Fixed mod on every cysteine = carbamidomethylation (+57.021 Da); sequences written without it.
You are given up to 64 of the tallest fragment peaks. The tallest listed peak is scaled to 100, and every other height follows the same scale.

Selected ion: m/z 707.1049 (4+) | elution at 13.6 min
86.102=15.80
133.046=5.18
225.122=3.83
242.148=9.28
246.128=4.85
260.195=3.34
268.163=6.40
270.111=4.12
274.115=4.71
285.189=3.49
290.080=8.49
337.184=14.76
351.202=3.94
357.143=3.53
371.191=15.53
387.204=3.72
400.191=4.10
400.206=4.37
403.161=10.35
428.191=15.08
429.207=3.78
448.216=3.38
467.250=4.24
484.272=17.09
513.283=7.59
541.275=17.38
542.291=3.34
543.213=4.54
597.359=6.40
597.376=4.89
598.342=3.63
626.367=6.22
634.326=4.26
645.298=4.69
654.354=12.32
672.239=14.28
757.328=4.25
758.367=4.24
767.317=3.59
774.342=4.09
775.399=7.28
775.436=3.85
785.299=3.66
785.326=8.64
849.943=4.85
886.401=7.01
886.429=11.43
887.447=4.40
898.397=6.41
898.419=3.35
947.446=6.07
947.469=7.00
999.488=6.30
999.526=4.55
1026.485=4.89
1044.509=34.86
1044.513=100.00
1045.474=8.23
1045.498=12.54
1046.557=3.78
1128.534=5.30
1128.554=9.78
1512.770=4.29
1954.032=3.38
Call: LQEIICEIEPGLCLIPGDSGEEILK
Estimated probability: 0.90
Mods: only the fixed ones
Chemical formula: C123H205N29O42S2
Error: -11.8 ppm
Matched intensity: 44%
Cleavages seen: 9 of 24
Protein: Flagellum site-determining protein YlxH (ylxH, O25678)
Position in protein: 93-117
Species: Helicobacter pylori
Stretches of unproven order: L1-Q2, C6-E7, I8-E9, P10-I15, G17-I23, L24-K25
Labelled peaks:
225.122 → b2-NH3
242.148 → b2
260.195 → y2
268.163 → internal PGL
371.191 → b3
387.204 → internal IIC
403.161 → internal ICE
428.191 → internal PGLC
467.250 → b4-NH3
484.272 → b4
541.275 → internal PGLCL
597.359 → b5
886.429 → b7
947.469 → y9
1044.513 → y10
1128.554 → b9

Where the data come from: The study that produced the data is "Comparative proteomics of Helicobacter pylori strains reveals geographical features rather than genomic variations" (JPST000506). Conditions of this sample: organism: Helicobacter pylori. Digestion of the proteins employed trypsin.